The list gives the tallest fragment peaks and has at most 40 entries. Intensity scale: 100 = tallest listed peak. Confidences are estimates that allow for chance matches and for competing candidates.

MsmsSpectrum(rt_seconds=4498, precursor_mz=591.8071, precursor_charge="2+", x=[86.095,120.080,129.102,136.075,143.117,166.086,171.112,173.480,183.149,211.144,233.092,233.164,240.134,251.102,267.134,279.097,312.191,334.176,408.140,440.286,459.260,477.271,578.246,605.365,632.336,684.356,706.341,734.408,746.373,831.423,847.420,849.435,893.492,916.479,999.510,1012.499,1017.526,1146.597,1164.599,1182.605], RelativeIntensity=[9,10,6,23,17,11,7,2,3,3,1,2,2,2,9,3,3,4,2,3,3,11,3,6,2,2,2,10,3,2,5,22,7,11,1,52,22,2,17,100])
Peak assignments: 166.086 y1 | 267.134 y2 | 477.271 y4 | 605.365 y5 | 734.408 y6 | 849.435 y7 | 1012.499 y8 | 171.112 b2 | 334.176 b3 | 578.246 b5 | 706.341 b6 | 916.479 b8 | 1017.526 b9 | 459.260 y4-18 | 831.423 y7-18 | 999.510 b9-18 | 143.117 a2 | 1182.605 parent | 183.149 int PL-28 | 211.144 int PL | 251.102 int YD-28 | 279.097 int YD | 312.191 int PLT | 408.140 int YDE | 440.286 int KPLT | 86.095 Imm-L/I | 120.080 Imm-F | 136.075 Imm-Y
Peptide candidates:
* GLYDEKPLTF: near certain, 99%
Modifications: none; Molecular formula: C56H83N11O17; Calculated monoisotopic mass: 1181.5968 Da; Mass error: +2.4 ppm; Share of listed intensity explained: 87%; Protein match: Nuclear exosome regulator NRDE2 (NRDE2, Q9H7Z3); Neutral mass: 1181.600 Da; Order not fixed by the main ion series: G1-L2, P7-L8

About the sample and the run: Biological source: Homo sapiens. Sample details: run type: fraction series; strain: SK-N-MC expressing HLA-A*02:01; material: cells; health: Ewing sarcoma; treatment: untreated; extract: HLA class I peptides (bb7.2 immunoprecipitation); fraction: 5. The peptides were not produced by a protease digestion step. Instrument of acquisition: Orbitrap Fusion.